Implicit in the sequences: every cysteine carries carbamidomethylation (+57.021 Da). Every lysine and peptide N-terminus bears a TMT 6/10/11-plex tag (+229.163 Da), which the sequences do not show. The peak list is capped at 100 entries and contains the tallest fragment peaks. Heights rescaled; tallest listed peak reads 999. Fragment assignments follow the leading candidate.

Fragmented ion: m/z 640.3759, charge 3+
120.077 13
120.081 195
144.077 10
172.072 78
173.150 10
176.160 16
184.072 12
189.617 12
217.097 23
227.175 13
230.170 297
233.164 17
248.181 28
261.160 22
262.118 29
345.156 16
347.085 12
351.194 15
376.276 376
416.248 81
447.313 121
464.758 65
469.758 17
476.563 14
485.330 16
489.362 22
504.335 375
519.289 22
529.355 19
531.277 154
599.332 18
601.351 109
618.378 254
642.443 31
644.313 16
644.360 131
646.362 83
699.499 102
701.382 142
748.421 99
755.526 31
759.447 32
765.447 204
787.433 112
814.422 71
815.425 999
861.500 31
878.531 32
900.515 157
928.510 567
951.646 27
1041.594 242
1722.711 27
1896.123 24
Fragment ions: 376.276: y1+, 447.313: y2+, 504.335: y3+, 618.378: y4+, 765.447: y5+, 878.531: y6+, 416.248: b1+, 531.277: b2+, 644.360: b3+, 701.382: b4+, 815.425: b5+, 928.510: b6+, 1041.594: b7+, 601.351: y4-NH3+, 748.421: y5-NH3+, 861.500: y6-NH3+, 787.433: a5+, 900.515: a6+, 144.077: internal GN-CO, 172.072: internal GN, 227.175: internal LL, 233.164: internal LF-CO, 261.160: internal LF, 262.118: internal FN, 120.081: imm F, 230.170: tag ion
Proposed sequence: WDLGNLLLFNGAK - 99%
Modifications: only the fixed ones | Calculated monoisotopic mass: 1918.1082 Da | Mass error: -1.2 ppm | Explained intensity: 86% | Bonds covered: 12 of 12 | Protein: Lysosomal-trafficking regulator (LYST, Q99698) | Location: 1665-1677 | Order not fixed by the main ion series: none

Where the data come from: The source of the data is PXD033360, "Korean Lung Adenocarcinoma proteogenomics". This sample is of Homo sapiens origin. Recorded for this sample: material: lung tissue; clinical group: never-smoker lung adenocarcinoma without EGFR or ALK alteration; extract: tryptic peptides, high-pH reversed-phase fraction, global proteome; fraction: 5. Digested with trypsin. MS/MS on Q Exactive, fragmentation by HCD.